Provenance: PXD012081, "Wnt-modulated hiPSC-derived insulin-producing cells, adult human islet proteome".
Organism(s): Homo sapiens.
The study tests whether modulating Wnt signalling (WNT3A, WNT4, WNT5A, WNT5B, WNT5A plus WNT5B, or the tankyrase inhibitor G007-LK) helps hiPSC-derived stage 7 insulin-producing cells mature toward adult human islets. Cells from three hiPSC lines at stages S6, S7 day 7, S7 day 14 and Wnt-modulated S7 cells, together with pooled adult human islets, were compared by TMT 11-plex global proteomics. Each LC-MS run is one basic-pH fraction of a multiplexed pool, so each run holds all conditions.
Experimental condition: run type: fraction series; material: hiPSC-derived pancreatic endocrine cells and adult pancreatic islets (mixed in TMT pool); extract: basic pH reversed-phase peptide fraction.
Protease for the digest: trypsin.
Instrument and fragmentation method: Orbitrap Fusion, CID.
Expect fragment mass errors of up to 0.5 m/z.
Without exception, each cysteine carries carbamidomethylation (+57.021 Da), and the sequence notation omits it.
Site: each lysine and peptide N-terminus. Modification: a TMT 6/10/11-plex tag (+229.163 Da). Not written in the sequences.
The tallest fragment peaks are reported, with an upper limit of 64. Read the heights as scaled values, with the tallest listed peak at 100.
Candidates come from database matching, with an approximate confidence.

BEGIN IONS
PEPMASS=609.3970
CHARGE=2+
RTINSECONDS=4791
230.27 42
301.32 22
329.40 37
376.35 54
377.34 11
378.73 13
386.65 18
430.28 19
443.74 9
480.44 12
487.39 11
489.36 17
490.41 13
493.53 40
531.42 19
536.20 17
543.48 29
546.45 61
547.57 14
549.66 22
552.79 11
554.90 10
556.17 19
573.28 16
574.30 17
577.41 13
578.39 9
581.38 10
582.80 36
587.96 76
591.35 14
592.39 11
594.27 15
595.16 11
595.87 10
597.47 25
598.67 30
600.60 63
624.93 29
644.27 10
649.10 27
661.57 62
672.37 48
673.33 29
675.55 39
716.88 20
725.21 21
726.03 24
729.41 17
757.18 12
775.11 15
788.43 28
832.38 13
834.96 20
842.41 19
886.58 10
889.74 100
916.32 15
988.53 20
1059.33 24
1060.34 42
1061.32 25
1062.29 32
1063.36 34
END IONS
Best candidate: VTLEGLK 0.99
Modifications: only the fixed ones
Calculated monoisotopic mass: 1216.7797 Da
Mass error: -0.2 ppm
Share of listed intensity explained: 36%
Backbone bonds with an ion: 6 of 6
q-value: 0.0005
Protein's organism: Homo sapiens
Assignments:
889.74  y6
600.60  p-H2O^2
546.45  y3
376.35  y1
672.37  b4
675.55  y4
329.40  b1
543.48  b3
788.43  y5
301.32  a1
842.41  b6
430.28  b2
729.41  b5
489.36  y2
547.57  y3 13C
377.34  y1 13C